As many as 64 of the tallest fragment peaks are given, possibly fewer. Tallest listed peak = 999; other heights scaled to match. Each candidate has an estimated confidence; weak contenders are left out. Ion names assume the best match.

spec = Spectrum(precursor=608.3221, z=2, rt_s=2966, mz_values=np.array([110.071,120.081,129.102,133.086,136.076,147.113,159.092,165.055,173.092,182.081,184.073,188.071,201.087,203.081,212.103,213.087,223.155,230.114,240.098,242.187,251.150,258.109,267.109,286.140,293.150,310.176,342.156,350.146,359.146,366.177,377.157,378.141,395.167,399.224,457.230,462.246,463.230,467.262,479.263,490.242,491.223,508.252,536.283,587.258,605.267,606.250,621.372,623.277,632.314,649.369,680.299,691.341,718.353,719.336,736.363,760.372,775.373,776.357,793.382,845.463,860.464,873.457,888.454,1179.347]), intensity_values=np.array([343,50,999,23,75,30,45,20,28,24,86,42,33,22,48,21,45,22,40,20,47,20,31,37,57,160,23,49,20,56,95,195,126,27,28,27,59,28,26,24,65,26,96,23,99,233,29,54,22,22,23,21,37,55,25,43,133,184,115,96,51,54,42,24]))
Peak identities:
* 182.081 = y1
* 310.176 = y2
* 258.109 = b2
* 395.167 = b3
* 508.252 = b4
* 623.277 = b5
* 736.363 = b6
* 793.382 = b7
* 293.150 = y2-17
* 240.098 = b2-18
* 377.157 = b3-18
* 378.141 = b3-17
* 490.242 = b4-18
* 491.223 = b4-17
* 605.267 = b5-18
* 606.250 = b5-17
* 718.353 = b6-18
* 719.336 = b6-17
* 775.373 = b7-18
* 776.357 = b7-17
* 888.454 = b8-18
* 230.114 = a2
* 223.155 = HI-28 internal
* 242.187 = IK internal
* 251.150 = HI internal
* 267.109 = EH internal
* 286.140 = DLG internal
* 366.177 = HID internal
* 399.224 = IDLG internal
* 479.263 = HIDL internal
* 110.071 = H immonium
* 136.076 = Y immonium
Candidate sequences:
1. QEHIDLGIKY	0.99
Elemental formula: C55H86N14O17
Theoretical neutral mass: 1214.6295 Da
Precursor mass error: +0.1 ppm
Protein match: Large ribosomal subunit protein uL5 (RPL11, P62913)
Organism: Homo sapiens
Residues the ladder does not order: Q1-E2

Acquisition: The analysed material came from Homo sapiens. The sample: material: lung tumor tissue; clinical group: non-small cell lung carcinoma; extract: MHC class I immunoprecipitation (W6/32), eluted peptides. No protease step here; the peptides were measured undigested. The data come from orbitrap.